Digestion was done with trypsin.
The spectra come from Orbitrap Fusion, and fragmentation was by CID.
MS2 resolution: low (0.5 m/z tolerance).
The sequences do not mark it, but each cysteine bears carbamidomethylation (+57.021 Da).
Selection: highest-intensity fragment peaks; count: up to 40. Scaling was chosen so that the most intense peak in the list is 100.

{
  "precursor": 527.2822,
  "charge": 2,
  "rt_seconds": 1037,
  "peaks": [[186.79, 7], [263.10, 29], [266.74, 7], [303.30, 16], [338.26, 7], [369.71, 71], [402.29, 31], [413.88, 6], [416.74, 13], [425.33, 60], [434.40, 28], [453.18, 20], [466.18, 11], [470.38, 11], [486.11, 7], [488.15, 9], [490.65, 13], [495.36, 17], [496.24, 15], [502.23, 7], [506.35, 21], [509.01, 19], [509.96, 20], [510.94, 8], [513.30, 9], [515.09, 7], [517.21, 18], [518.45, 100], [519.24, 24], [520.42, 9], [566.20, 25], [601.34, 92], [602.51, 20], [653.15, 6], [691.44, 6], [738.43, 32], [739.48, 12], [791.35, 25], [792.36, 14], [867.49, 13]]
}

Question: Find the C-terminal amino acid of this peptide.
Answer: Arginine, written R.

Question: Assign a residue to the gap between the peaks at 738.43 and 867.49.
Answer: gap=129.06; residue=glutamate (E); residue mass=129.04

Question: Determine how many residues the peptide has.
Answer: Its length is 9 residues.

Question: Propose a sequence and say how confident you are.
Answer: SVEHAQVQR (0.99)

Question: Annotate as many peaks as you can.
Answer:
303.30: y(2)
402.29: y(3)
601.34: y(5)
738.43: y(6)
369.71: y(6)²⁺
867.49: y(7)
434.40: y(7)²⁺
453.18: b(4)
513.30: y(4)-NH3
506.35: b(5)-H2O
425.33: y(7)-H2O²⁺ or a(4)
518.45: parent-H2O²⁺
602.51: y(5)+i
739.48: y(6)+i

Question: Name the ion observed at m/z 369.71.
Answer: The peak at m/z 369.71 is the ion y(6)²⁺, which here means the last 6 residues (HAQVQR), charge 2+.

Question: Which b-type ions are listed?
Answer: b4.

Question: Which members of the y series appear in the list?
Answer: y2, y3, y5, y6 and y7.

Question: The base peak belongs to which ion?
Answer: The peak at m/z 518.45 is assigned to parent-H2O²⁺, which represents the whole peptide after loss of water.